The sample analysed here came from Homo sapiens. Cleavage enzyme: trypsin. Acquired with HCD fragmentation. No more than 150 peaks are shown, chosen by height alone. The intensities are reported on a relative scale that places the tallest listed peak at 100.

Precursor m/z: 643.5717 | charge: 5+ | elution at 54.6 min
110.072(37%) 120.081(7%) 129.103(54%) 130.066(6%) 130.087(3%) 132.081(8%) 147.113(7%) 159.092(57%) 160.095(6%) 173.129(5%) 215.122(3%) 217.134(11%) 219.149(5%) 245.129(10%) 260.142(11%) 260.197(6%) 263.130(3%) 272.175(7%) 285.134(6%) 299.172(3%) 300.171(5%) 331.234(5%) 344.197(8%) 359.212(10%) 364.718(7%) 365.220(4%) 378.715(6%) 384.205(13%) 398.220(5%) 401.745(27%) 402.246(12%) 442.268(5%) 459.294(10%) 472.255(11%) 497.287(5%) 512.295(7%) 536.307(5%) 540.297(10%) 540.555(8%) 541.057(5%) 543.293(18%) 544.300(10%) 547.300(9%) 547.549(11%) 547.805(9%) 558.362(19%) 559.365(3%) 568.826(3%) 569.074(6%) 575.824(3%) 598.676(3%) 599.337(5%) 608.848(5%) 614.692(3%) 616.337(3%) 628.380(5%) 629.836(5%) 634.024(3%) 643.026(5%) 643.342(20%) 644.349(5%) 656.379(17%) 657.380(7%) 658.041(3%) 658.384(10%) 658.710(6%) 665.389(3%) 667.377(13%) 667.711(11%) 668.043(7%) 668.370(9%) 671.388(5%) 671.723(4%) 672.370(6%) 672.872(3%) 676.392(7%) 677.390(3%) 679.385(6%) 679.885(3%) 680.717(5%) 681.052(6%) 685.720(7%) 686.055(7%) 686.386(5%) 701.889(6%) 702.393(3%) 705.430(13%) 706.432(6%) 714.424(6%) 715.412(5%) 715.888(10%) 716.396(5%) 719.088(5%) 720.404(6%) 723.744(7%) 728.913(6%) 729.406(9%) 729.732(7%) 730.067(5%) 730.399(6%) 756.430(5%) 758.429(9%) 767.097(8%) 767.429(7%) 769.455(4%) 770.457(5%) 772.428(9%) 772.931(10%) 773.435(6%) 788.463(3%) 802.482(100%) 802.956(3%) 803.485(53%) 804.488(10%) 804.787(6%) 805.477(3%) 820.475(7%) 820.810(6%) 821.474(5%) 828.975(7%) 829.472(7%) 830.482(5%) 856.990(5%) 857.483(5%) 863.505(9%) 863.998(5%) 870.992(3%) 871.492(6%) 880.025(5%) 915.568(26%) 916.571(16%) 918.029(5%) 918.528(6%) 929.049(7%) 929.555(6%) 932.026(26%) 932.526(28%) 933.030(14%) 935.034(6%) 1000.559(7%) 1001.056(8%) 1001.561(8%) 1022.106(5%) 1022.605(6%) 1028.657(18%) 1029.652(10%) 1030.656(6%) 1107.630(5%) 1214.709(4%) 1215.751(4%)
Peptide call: MKVFHLSLSQSVVLRHHWILPFVQALK
Certainty: confident, 99%
Modified residues: none; Theoretical neutral mass: 3212.8161 Da; Cleavages seen: 20 of 26; Source protein: U6 snRNA phosphodiesterase 1 (USB1, Q9BQ65); Observed mass: 3212.822 Da; Order taken from the database: M1-K2, F4-H5, S7-Q10, L14-R15
Marked peaks:
802.48  y7
159.09  immonium W
129.10  y1-H2O
803.49  y7 iso1
110.07  immonium H
932.53  b16(2+) iso1
401.75  y7(2+)
932.03  b16(2+)
915.57  y8
558.36  y5
1028.66  y9
543.29  internal-PFVQA
656.38  internal-PFVQAL
916.57  y8 iso1
933.03  b16(2+) iso2
705.43  y6
667.38  b17(3+)
384.21  internal-VFH
402.25  y7(2+) iso1
472.26  internal-PFVQ
667.71  b17(3+) iso1
260.14  b2
245.13  b4-NH3(2+)
359.21  b3
804.49  y7 iso2
1029.65  y9 iso1
544.30  internal-PFVQA iso1
459.29  y4
863.51  b15(2+)
729.41  b18(3+)
344.20  internal-PFV
767.10  b19(3+)
1001.06  b17(2+) iso1
1001.56  b17(2+) iso2
668.04  b17(3+) iso2
767.43  b19(3+) iso1
1000.56  b17(2+)
676.39  y11(2+)
929.05  y15(2+)
272.18  internal-WI-CO
512.30  internal-KVFH
120.08  immonium F
657.38  internal-PFVQAL iso1
147.11  y1
728.91  b13(2+)
160.10  immonium W iso1
720.40  b13-NH3(2+)
260.20  y2
378.72  b6(2+)
929.56  y15(2+) iso1
804.79  b20(3+)
1022.61  y17(2+) iso1
285.13  internal-FH
706.43  y6 iso1
1030.66  y9 iso2
756.43  b6
331.23  y3
398.22  internal-FHL
497.29  internal-VFHL
300.17  internal-WI
442.27  y4-NH3
1022.11  y17(2+)
629.84  b11(2+)
1214.71  y10
130.09  y1-NH3
215.12  b5(3+)
559.37  y5 iso1
299.17  internal-VQA
870.99  y14-NH3(2+)